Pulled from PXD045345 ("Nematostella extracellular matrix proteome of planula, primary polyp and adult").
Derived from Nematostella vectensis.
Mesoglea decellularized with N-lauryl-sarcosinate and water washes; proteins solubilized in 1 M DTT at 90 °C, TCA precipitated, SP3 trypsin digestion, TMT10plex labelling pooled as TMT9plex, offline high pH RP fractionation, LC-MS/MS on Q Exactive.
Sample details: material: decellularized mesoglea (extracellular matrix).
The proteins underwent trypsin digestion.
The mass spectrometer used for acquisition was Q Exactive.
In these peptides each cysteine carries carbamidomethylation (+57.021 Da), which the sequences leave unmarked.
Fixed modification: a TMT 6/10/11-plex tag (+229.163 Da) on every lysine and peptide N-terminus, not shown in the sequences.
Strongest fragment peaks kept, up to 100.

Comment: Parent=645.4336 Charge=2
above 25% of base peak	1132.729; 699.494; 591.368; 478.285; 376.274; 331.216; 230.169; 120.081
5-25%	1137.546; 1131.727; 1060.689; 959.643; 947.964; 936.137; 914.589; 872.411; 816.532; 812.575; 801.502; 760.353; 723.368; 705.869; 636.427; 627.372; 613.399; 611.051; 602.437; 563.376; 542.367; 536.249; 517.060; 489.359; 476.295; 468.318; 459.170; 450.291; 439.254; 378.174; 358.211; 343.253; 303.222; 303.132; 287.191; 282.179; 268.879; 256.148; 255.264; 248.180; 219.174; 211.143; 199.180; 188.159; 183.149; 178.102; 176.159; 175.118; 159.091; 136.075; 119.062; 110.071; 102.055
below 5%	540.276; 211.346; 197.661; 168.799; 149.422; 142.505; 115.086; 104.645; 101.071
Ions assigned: 120.081 Imm-F, 183.149 LP-28 internal, 211.143 LP internal, 230.169 tag ion, 303.222 a1, 331.216 b1, 358.211 FLP internal, 376.274 y1, 450.291 a2, 478.285 b2, 489.359 y2, 563.376 a3, 591.368 b3, 602.437 y3, 636.427 p-18^2, 699.494 y4, 801.502 b5, 812.575 y5, 914.589 b6, 959.643 y6
Ranked matches:
1. TFLPLIK | 0.80
2. TFLPILK | 0.10
3. TFLPLLK | 0.10